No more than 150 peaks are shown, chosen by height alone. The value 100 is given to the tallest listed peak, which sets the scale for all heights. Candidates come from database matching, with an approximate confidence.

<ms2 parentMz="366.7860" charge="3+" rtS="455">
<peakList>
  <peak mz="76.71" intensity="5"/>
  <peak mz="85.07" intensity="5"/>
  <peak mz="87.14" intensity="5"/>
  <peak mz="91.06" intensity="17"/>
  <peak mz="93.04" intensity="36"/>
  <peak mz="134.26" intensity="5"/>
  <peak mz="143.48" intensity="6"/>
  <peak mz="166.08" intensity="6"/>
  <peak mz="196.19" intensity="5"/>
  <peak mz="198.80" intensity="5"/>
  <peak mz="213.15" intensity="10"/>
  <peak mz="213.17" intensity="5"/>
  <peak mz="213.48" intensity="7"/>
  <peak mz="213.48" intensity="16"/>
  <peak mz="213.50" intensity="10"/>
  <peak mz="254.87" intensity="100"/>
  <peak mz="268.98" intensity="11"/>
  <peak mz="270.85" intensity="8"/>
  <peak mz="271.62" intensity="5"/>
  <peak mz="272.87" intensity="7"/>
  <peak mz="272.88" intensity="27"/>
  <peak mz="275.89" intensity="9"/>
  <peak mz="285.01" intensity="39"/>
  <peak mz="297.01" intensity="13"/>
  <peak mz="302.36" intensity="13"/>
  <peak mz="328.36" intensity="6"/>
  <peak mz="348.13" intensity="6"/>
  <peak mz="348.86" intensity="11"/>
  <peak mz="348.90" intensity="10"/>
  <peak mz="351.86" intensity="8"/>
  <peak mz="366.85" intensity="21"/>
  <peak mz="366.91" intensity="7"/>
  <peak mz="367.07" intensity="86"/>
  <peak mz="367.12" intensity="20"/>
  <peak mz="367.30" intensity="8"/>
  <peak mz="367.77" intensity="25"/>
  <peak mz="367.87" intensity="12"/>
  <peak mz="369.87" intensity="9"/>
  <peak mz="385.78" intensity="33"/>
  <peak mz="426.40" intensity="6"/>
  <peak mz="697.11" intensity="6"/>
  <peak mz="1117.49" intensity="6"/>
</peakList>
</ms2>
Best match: not identified

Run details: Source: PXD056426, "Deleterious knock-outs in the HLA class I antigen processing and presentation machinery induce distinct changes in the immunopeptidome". Organism: Homo sapiens. The sample: strain: HAP1; material: cultured cells; extract: HLA class I immunopeptides (W6/32 immunoprecipitation). Sample preparation did not include digestion with a protease. Mass spectrometer Q Exactive HF, fragmentation HCD.